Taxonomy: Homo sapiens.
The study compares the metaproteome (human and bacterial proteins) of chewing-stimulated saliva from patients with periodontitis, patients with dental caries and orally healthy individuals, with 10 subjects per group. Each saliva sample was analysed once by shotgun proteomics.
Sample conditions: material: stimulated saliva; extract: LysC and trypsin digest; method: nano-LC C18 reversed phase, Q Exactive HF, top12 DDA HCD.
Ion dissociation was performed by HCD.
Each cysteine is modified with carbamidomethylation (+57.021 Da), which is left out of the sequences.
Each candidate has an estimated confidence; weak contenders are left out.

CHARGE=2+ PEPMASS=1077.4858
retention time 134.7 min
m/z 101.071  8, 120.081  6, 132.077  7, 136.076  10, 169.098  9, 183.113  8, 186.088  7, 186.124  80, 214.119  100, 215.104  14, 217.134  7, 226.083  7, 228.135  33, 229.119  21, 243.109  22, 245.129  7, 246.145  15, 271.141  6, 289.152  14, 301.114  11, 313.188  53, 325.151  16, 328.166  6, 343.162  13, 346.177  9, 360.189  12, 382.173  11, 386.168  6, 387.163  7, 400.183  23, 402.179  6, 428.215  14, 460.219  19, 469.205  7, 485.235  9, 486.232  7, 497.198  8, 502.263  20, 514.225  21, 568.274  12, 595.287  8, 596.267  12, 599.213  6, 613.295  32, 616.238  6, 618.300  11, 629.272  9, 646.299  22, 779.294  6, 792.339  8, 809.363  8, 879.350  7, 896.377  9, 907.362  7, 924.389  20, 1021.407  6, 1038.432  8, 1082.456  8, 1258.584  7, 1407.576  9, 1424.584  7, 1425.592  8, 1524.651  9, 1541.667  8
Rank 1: NVVDGQPFTNWYDNGSNQV
Estimated confidence: 99%
Modified residues: none
Chemical formula: C94H132N26O33
Monoisotopic mass: 2152.9450 Da
Precursor mass error: +5.6 ppm
Share of listed intensity explained: 71%
Bonds covered: 9 of 18
What each peak is:
- y2, 246.145
- y3, 360.189
- y8, 896.377
- y9, 1082.456
- y13, 1541.667
- b2, 214.119
- b3, 313.188
- b4, 428.215
- b5, 485.235
- b6, 613.295
- b11, 1258.584
- y2-H2O, 228.135
- y2-NH3, 229.119
- y3-NH3, 343.162
- y5-H2O, 486.232
- y8-NH3, 879.350
- y13-NH3, 1524.651
- b6-H2O, 595.287
- b6-NH3, 596.267
- a2, 186.124
- internal GQ, 186.088
- internal VD, 215.104
- internal PF-CO, 217.134
- internal NQ, 243.109
- internal PF, 245.129
- internal DGQ, 301.114
- internal PFT-H2O, 328.166
- internal PFT, 346.177
- internal GSNQ, 387.163
- internal VDGQ, 400.183
- internal TNW, 402.179
- internal PFTN, 460.219
- internal PFTNW, 646.299
- internal PFTNWY, 809.363
- immonium Q, 101.071
- immonium F, 120.081
- immonium Y, 136.076